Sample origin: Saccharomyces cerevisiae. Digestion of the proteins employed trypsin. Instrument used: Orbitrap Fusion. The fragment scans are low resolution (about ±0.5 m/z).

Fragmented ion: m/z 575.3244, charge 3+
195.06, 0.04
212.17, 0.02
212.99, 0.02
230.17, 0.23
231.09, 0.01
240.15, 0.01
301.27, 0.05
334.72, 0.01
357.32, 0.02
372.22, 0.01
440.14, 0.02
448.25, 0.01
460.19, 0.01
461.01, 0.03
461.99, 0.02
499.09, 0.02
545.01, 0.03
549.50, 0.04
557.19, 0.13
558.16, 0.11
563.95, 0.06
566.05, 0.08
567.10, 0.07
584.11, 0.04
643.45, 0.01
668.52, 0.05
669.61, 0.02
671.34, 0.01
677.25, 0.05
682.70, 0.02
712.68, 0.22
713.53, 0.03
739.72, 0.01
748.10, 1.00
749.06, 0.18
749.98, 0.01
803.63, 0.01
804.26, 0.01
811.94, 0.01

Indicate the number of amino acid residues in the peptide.
Length: 15 residues.

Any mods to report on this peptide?
Yes, the peptide has carbamidomethylation on E5.

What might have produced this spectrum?
  TQAAE(+57.02)LQEKPLTPLK: 0.85

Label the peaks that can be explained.
212.17 = b(2)-H2O, 230.17 = b(2), 301.27 = b(3), 357.32 = y(3), 584.11 = y(10)^2+, 668.52 = y(6), 669.61 = y(6) 13C, 712.68 = y(12)^2+, 748.10 = y(13)^2+

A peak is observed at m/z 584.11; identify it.
m/z 584.11: y(10)^2+, the last 10 residues (LQEKPLTPLK), charge 2+.

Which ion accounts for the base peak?
The peak at m/z 748.10 is assigned to y(13)^2+, which represents the last 13 residues (AAELQEKPLTPLK), charge 2+.

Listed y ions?
y3, y6, y10, y12 and y13.